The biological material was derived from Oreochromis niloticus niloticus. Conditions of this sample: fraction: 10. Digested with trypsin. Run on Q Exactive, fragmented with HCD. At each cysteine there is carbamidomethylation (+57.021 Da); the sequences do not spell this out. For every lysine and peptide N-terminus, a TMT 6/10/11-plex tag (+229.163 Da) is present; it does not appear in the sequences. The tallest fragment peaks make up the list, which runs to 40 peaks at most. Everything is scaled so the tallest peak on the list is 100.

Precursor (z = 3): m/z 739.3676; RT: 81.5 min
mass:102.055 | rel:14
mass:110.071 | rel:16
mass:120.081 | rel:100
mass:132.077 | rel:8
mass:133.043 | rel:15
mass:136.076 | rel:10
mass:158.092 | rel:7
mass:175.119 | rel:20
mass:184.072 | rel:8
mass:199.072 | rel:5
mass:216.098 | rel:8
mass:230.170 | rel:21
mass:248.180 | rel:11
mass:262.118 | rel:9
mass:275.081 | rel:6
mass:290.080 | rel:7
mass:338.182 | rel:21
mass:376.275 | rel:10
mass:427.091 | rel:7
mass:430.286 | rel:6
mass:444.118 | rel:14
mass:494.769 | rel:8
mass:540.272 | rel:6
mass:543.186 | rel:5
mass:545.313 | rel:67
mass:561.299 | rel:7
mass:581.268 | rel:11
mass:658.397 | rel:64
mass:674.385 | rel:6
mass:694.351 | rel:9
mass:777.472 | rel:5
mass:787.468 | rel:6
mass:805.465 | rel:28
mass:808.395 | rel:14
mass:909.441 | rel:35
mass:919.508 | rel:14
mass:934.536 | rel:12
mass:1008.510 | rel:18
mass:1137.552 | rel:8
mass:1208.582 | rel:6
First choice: SLDLFNCEVTNLNEYR (0.99)
Chemical formula: C93[13C]4H151N24[15N]O32S; Theoretical neutral mass: 2215.0782 Da; Mass error: +1.2 ppm; Share of listed intensity explained: 80%; Backbone bonds with an ion: 13 of 15; Organism: Oreochromis niloticus; Neutral mass: 2215.081 Da; Residues the ladder does not order: S1-L2, N13-E14
Assigned peaks:
immonium E 102.055
immonium F 120.081
immonium C(cam) 133.043
immonium Y 136.076
y1-NH3+ 158.092
y1+ 175.119
TN internal 216.098
intact tag 230.170
FN internal 262.118
NC internal 275.081
CE internal 290.080
y2+ 338.182
b2+ 430.286
b3+ 545.313
y4+ 581.268
b4+ 658.397
y5+ 694.351
a5+ 777.472
b5+ 805.465
y6+ 808.395
y7+ 909.441
b6+ 919.508
y8+ 1008.510
y9+ 1137.552
b8+ 1208.582